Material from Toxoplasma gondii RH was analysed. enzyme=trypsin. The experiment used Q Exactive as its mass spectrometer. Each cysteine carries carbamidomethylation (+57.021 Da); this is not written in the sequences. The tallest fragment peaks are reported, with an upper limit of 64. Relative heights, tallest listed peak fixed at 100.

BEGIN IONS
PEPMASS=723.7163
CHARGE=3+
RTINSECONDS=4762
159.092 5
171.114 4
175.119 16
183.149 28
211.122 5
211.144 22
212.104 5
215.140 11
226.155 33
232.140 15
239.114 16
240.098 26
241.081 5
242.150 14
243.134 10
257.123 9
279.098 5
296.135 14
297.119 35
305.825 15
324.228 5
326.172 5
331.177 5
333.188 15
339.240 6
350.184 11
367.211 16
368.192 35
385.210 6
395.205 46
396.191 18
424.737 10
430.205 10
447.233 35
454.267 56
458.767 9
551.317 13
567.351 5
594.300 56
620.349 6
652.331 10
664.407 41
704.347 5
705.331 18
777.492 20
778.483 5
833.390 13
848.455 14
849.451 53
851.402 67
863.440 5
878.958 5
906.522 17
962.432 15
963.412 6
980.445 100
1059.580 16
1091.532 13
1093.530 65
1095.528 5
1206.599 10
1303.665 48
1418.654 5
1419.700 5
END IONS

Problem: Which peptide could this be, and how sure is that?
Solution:
1) QQGVPKLDPLLEEQFNTGR, 99%

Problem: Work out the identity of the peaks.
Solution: y1+ (175.119) | int(PL-CO) (183.149) | int(PL) (211.144) | int(LE-CO) (215.140) | int(PK) (226.155) | y2+ (232.140) | b2-H2O+ (239.114) | b2-NH3+ (240.098) | int(LE) (243.134) | b2+ (257.123) | b3-H2O+ (296.135) | b3-NH3+ (297.119) | int(PLL) (324.228) | int(LDP) (326.172) | y3+ (333.188) | int(PKL) (339.240) | b4-H2O+ (395.205) | b4-NH3+ (396.191) | b8-H2O++ (424.737) | y4-NH3+ (430.205) | y4+ (447.233) | int(PKLD) (454.267) | int(PKLDP) (551.317) | y5+ (594.300) | b6-H2O+ (620.349) | y11++ (652.331) | int(PKLDPL) (664.407) | y6-H2O+ (704.347) | y6-NH3+ (705.331) | y7-H2O+ (833.390) | b8-NH3+ (849.451) | y7+ (851.402) | y15++ (878.958) | y8-H2O+ (962.432) | y8-NH3+ (963.412) | y8+ (980.445) | b10-NH3+ (1059.580) | y9+ (1093.530) | y11+ (1303.665)